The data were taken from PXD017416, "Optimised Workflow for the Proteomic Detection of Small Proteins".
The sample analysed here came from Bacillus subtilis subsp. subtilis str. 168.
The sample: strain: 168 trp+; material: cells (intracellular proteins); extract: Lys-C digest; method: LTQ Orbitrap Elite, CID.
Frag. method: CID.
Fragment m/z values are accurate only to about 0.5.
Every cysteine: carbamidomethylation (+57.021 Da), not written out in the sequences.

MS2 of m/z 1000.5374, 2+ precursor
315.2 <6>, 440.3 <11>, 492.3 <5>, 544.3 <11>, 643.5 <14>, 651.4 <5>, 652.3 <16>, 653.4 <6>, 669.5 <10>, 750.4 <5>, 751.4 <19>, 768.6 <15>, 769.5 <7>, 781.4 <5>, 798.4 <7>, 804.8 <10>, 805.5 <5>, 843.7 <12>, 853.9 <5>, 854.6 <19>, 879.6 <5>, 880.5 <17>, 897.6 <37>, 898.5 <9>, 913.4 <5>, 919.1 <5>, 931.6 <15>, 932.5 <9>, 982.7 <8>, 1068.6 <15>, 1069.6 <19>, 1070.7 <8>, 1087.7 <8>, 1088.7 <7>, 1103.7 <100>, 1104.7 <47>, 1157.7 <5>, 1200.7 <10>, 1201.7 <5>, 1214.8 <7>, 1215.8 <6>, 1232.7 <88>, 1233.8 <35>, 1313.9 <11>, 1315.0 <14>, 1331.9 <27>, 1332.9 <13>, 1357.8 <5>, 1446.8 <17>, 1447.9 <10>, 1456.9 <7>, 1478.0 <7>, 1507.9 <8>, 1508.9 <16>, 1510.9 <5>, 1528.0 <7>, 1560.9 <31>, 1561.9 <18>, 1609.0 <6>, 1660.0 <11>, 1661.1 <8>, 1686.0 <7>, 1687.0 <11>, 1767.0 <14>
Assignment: GAIVVNDVEPYTVVAGTPAK
Confidence: 99%
Modifications: none
Chemical formula: C90H146N22O29
Mass error: -1.2 ppm
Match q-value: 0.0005
Protein: 2,3,4,5-tetrahydropyridine-2,6-dicarboxylate N-acetyltransferase (dapH, O34981)
Residues: 195-214
Species: Bacillus subtilis
Peptide ends: one end was not made by the enzyme
Order not shown by the fragments: G1-V4, P10-Y11, T12-V13, G16-T17, P18-K20
Peak annotations:
315.2 <6> = y3, 440.3 <11> = b5, 492.3 <5> = n/a, 544.3 <11> = y6, 643.5 <14> = y7, 651.4 <5> = b7-H2O, 652.3 <16> = b7-NH3, 653.4 <6> = b7-NH3+i, 669.5 <10> = b7, 750.4 <5> = b8-H2O, 751.4 <19> = b8-NH3, 768.6 <15> = b8, 769.5 <7> = b8+i, 781.4 <5> = n/a, 798.4 <7> = n/a, 804.8 <10> = n/a, 805.5 <5> = n/a, 843.7 <12> = y9, 853.9 <5> = n/a, 854.6 <19> = n/a, 879.6 <5> = b9-H2O, 880.5 <17> = b9-NH3, 897.6 <37> = b9, 898.5 <9> = b9+i, 913.4 <5> = n/a, 919.1 <5> = n/a, 931.6 <15> = n/a, 932.5 <9> = n/a, 982.7 <8> = n/a, 1068.6 <15> = n/a, 1069.6 <19> = n/a, 1070.7 <8> = n/a, 1087.7 <8> = n/a, 1088.7 <7> = n/a, 1103.7 <100> = y11, 1104.7 <47> = y11+i, 1157.7 <5> = b11, 1200.7 <10> = n/a, 1201.7 <5> = n/a, 1214.8 <7> = y12-H2O, 1215.8 <6> = y12-H2O+i, 1232.7 <88> = y12, 1233.8 <35> = y12+i, 1313.9 <11> = n/a, 1315.0 <14> = n/a, 1331.9 <27> = y13, 1332.9 <13> = y13+i, 1357.8 <5> = b13, 1446.8 <17> = y14, 1447.9 <10> = y14+i, 1456.9 <7> = b14, 1478.0 <7> = n/a, 1507.9 <8> = n/a, 1508.9 <16> = n/a, 1510.9 <5> = b15-NH3, 1528.0 <7> = b15, 1560.9 <31> = y15, 1561.9 <18> = y15+i, 1609.0 <6> = n/a, 1660.0 <11> = y16, 1661.1 <8> = y16+i, 1686.0 <7> = b17, 1687.0 <11> = n/a, 1767.0 <14> = n/a